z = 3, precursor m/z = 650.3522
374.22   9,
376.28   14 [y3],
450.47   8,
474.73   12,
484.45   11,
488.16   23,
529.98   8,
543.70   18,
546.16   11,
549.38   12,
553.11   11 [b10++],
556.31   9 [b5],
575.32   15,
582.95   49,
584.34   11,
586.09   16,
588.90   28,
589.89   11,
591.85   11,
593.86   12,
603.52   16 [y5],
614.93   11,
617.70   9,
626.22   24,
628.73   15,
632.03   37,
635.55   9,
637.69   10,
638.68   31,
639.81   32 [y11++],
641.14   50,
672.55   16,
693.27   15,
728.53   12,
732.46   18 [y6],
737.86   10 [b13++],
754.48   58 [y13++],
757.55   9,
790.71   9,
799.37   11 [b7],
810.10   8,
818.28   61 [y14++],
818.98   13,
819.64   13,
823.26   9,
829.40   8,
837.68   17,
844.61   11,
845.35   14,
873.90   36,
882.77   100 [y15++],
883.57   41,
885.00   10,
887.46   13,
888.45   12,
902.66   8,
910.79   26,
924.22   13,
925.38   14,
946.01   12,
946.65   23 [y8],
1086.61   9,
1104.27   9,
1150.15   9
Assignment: AIEKNDQGFTLEQVTKK 0.99
Cleavages seen: 12 of 16; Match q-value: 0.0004; Species: Trichococcus patagoniensis; Observed mass: 1948.035 Da; Stretches of unproven order: A1-I2, G8-F9, T15-K17

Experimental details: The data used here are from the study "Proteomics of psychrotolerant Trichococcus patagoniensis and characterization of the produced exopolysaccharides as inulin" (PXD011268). Material from Trichococcus patagoniensis was analysed. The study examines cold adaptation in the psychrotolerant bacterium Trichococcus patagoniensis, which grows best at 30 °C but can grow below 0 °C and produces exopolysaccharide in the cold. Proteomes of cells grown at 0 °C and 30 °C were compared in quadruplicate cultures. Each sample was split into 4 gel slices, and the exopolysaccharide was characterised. The sample: strain: DSM 18806T; material: cells; treatment: growth at 0 °C; extract: French press lysate, in-gel tryptic digest; fraction: gel slice b. Digestion was done with trypsin. Mass spectrometer LTQ Orbitrap, fragmentation CID. Low-resolution MS/MS; allow 0.5 m/z on fragment masses.